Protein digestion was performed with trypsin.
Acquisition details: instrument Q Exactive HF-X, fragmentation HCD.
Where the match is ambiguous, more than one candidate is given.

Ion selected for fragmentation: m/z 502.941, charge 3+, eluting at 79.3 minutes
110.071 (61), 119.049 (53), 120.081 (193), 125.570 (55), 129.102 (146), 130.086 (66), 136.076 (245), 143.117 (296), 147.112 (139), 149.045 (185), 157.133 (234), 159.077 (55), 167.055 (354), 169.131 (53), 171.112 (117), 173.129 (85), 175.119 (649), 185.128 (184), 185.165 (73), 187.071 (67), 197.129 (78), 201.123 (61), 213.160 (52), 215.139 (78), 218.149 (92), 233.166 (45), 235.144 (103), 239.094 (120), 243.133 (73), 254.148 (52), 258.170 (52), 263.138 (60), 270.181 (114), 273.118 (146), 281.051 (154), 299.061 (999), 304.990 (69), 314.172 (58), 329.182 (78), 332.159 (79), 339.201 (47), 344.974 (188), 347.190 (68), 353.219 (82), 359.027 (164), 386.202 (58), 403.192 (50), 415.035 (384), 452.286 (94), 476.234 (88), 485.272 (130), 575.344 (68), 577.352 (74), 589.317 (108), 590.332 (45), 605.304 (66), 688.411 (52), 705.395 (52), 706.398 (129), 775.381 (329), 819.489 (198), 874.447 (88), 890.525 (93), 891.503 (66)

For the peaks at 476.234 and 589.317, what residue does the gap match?
The step is 113.083; leucine or isoleucine (L/I) has residue mass 113.084 and matches it.

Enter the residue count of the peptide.
A total of 14 residues.

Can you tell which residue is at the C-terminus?
K (lysine).

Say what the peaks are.
147.112,y1 +K
218.149,y2 +A
347.190,y3 +E
476.234,y4 +E
589.317,y5 +L
775.381,y7 +GE
874.447,y8 +V
171.112,b2 +AV
270.181,b3 +V
129.102,y1-H2O
130.086,y1-NH3
201.123,y2-NH3
329.182,y3-H2O
143.117,a2
136.076,immonium Y

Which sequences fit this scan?
  AVVYSIVGELEEAK - secure, 99%

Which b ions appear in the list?
b2 and b3.